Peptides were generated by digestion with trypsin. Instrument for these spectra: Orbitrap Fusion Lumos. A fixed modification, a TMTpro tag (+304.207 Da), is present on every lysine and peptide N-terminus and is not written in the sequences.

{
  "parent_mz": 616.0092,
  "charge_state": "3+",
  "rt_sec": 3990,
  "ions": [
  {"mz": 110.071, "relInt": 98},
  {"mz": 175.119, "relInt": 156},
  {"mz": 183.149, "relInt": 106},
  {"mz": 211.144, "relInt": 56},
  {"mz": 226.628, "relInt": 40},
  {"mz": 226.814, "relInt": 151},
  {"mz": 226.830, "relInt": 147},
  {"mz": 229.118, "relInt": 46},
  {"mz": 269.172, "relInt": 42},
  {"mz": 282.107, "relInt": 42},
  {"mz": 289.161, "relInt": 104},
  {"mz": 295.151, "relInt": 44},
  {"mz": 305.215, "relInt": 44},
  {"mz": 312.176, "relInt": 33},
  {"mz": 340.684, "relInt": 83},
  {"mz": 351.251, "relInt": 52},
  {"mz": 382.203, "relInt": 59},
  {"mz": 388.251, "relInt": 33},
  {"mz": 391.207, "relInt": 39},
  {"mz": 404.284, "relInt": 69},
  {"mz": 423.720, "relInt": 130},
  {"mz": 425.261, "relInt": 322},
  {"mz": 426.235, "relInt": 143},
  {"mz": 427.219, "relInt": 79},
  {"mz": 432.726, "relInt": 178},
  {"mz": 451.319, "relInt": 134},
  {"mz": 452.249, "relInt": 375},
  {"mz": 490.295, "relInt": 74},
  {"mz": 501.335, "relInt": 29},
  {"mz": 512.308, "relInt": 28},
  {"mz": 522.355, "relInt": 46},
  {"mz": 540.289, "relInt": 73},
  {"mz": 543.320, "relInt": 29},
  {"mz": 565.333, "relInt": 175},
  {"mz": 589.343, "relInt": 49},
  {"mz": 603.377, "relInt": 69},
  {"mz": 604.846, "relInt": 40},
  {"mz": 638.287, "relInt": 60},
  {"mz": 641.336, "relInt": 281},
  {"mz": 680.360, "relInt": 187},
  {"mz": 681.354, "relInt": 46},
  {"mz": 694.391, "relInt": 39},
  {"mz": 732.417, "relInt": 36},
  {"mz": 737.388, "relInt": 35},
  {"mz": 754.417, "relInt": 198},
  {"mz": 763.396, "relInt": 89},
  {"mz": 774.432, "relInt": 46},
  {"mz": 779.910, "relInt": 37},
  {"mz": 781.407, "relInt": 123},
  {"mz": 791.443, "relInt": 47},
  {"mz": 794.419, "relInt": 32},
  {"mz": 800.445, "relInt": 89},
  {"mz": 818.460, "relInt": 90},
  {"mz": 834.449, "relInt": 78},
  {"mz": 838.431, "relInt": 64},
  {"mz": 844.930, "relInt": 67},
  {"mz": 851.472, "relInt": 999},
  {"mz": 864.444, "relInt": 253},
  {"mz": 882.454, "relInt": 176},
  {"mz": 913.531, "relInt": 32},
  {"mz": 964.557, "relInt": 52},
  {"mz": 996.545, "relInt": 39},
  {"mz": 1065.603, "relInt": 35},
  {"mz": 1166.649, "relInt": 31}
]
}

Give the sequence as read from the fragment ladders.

The neutral mass of the precursor (m/z 616.0092, 3+) is 1845.006 Da.

The y-ion series, read from the C-terminus, with a start of 19.018 (water plus a proton):
y1 175.119: +156.101 = R
y2 312.176: +137.057 = H
y3 425.261: +113.085 = L/I
y4 540.289: +115.028 = D
y5 641.336: +101.047 = T
y6 754.417: +113.081 = L/I
y7 851.472: +97.055 = P
y8 964.557: +113.085 = L/I
y9 1065.603: +101.046 = T
y10 1166.649: +101.046 = T
Step from the final y ion to the whole peptide (MH+): 679.36 = an unread stretch

From the N-terminus, the b series, with one proton (1.007) as its origin:
b1 452.249: +451.242 = M(+15.99) with the terminal +304.21
b2 565.333: +113.084 = L/I
b3 680.360: +115.027 = D
b4 781.407: +101.047 = T
b5 882.454: +101.047 = T

The peptide in the match is M(ox)IDTTLPLTDIHR, at 1844.999 Da by calculation. The mass differences alone cannot distinguish L from I.

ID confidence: confident
Assigned peaks: 851.472 y7 | 452.249 b1 | 425.261 y3 | 641.336 y5 | 864.444 b5-18 | 754.417 y6 | 680.360 b3 | 882.454 b5 | 565.333 b2 | 175.119 y1 | 426.235 y7^2 | 781.407 b4 | 183.149 internal LP-28 | 110.071 H immonium | 818.460 b5-64 | 763.396 b4-18 | 427.219 internal PLTD | 834.449 y7-17 | 540.289 y4 | 211.144 internal LP | 964.557 y8 | 229.118 internal ID | 295.151 y2-17 | 305.215 intact tag | 737.388 y6-17 | 1065.603 y9 | 312.176 y2 | 1166.649 y10 | 501.335 b2-64